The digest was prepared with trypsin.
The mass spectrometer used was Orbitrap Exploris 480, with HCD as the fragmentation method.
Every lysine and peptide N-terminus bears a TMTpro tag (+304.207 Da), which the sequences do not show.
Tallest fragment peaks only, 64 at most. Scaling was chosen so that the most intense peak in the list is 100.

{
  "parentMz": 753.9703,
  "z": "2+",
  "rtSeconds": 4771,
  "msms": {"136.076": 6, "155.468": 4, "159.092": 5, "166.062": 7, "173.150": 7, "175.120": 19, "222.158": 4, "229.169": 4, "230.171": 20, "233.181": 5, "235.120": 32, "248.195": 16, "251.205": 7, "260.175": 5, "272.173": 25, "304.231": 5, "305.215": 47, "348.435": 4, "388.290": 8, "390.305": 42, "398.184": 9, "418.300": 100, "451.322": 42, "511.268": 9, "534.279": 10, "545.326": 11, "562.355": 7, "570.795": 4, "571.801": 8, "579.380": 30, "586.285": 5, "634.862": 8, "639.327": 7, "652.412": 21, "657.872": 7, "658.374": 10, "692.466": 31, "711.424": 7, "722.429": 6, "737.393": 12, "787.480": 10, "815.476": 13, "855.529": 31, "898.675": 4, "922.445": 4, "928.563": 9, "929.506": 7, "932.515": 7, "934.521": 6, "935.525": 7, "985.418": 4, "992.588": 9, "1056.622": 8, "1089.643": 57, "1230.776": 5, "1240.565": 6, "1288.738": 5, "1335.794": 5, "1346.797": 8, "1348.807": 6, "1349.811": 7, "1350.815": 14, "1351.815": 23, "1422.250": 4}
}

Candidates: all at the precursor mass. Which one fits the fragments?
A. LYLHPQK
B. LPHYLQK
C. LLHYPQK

B, namely LPHYLQK. The counts of b and y ions that match are 7 for A, 12 for B and 7 for C.

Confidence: 0.99
Assignments: 136.076 = immonium Y | 235.120 = int. PH | 305.215 = cleaved tag | 390.305 = a1 | 398.184 = int. PHY | 418.300 = b1 | 451.322 = y1 | 511.268 = int. PHYL | 545.326 = y6^2 | 562.355 = y2-NH3 | 579.380 = y2 | 639.327 = int. PHYLQ | 652.412 = b3 | 692.466 = y3 | 787.480 = a4 | 815.476 = b4 | 855.529 = y4 | 928.563 = b5 | 992.588 = y5 | 1056.622 = b6 | 1089.643 = y6